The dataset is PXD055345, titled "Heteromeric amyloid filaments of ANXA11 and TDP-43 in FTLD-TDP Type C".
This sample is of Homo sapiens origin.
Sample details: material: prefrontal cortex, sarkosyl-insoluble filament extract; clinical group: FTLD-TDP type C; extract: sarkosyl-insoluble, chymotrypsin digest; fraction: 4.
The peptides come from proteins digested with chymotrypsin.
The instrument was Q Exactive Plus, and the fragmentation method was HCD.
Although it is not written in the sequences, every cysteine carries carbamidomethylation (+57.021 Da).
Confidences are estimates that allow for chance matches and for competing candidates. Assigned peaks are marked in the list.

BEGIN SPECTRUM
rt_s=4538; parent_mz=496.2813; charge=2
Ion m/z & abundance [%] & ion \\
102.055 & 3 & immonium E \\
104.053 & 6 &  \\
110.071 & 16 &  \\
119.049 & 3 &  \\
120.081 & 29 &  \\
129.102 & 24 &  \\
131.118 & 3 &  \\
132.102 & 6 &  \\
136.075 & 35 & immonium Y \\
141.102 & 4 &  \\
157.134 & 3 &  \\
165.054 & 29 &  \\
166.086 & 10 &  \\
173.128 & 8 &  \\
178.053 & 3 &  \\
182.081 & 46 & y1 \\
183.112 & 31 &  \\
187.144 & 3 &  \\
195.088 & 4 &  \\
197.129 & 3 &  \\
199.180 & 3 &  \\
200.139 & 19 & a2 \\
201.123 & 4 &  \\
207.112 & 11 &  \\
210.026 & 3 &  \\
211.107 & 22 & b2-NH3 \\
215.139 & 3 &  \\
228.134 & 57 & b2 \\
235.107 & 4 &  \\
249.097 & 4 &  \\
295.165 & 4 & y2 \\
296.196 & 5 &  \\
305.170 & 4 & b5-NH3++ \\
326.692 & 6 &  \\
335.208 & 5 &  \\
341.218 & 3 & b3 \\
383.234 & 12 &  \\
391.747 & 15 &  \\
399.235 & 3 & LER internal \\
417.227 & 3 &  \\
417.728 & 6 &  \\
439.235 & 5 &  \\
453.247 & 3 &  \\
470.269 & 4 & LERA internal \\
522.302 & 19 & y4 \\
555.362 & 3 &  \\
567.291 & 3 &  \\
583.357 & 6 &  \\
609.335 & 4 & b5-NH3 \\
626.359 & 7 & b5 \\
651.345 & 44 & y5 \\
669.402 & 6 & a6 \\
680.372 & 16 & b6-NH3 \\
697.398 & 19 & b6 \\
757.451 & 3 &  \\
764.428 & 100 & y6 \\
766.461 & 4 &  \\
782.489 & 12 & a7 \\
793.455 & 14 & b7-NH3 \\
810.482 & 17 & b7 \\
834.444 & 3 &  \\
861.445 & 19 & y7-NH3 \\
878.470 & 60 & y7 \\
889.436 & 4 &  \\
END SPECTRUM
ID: LNLERALY (almost certain, 99%)
Mods: none
Formula: C45H74N12O13
Cleavages seen: 7 of 7
Protein: Cytoplasmic dynein 1 heavy chain 1 (DYNC1H1, Q14204)
Protein positions: 279-286
Species: Homo sapiens
Observed mass: 990.548 Da
Stretches of unproven order: none